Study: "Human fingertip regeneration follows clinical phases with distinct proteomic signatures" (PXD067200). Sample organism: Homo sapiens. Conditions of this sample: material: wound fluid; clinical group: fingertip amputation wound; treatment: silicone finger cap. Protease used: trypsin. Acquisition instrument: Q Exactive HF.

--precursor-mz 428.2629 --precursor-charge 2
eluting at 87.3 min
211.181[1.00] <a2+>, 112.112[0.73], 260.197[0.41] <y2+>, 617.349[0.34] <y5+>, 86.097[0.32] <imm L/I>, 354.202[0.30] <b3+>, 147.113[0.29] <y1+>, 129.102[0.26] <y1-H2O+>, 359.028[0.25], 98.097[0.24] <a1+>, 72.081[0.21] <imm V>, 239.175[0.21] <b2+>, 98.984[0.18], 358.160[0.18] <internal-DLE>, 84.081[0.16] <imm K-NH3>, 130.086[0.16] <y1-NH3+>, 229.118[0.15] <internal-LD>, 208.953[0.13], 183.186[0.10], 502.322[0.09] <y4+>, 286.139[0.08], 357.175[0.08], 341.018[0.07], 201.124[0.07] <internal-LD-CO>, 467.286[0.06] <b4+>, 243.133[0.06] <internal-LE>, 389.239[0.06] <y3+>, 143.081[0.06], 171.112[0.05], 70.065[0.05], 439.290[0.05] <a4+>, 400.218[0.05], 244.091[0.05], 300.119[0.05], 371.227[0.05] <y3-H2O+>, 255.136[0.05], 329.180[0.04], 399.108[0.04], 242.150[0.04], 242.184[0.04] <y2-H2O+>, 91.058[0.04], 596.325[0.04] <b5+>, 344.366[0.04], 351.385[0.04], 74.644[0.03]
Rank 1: [Delta:H(2)C(2)]-VLDLELK
Conf.: 0.90
Modifications: an acetaldehyde adduct on the N-terminus
Error: -0.1 ppm
Share of listed intensity explained: 68%
Backbone bonds with an ion: 5 of 6
Protein match: Annexin A1 (ANXA1, P04083)